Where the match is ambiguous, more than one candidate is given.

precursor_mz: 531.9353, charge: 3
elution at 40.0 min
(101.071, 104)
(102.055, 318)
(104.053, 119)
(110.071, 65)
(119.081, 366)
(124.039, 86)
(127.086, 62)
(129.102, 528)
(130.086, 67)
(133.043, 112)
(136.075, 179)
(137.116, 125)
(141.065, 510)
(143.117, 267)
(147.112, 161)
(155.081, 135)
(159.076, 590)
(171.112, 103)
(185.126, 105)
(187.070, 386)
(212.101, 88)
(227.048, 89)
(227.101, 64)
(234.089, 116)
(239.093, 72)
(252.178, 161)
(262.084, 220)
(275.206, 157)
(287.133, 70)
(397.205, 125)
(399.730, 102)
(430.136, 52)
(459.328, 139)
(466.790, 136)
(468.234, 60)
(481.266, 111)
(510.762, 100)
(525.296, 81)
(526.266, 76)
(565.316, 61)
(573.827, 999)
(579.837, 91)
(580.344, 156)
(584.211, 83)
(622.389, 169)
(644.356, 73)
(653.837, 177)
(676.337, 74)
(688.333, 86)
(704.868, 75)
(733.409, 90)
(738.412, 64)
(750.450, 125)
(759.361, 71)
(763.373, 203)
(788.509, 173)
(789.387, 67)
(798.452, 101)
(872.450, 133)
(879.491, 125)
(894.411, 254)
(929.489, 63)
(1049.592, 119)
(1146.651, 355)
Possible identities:
#1 GETC[+57.0215]PGLEQYAIKK (99%)
Formula: C69H112N18O23S; Calculated mass: 1592.7868 Da; Share of listed intensity explained: 51%; Organism: Homo sapiens
Marked peaks: y10++ = 573.827 | a2+ = 159.076 | y1-H2O+ = 129.102 | b2+ = 187.070 | y10+ = 1146.651 | imm. E = 102.055 | imm. Y = 136.075 | y11++ = 653.837 | y5+ = 622.389 | y1+ = 147.112 | y2+ = 275.206 | y4+ = 459.328 | y6+ = 750.450 | y7+ = 879.491 | internal-PGLE = 397.205 | y9+ = 1049.592 | imm. C(cam) = 133.043 | imm. Q = 101.071 | b6-H2O+ = 584.211 | y9++ = 525.296 | precursor-NH3+++ = 526.266 | y1-NH3+ = 130.086 | y10-NH3++ = 565.316 | b4-H2O+ = 430.136

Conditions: Material from Homo sapiens was analysed. Sample details: extract: whole proteome; method: triplex SILAC (light/medium/heavy), basic reversed-phase fractionation, Q Exactive; silac mix: light lenalidomide 1 uM, medium lenalidomide 10 uM, heavy DMSO; fraction: 21. The data were collected using HCD fragmentation.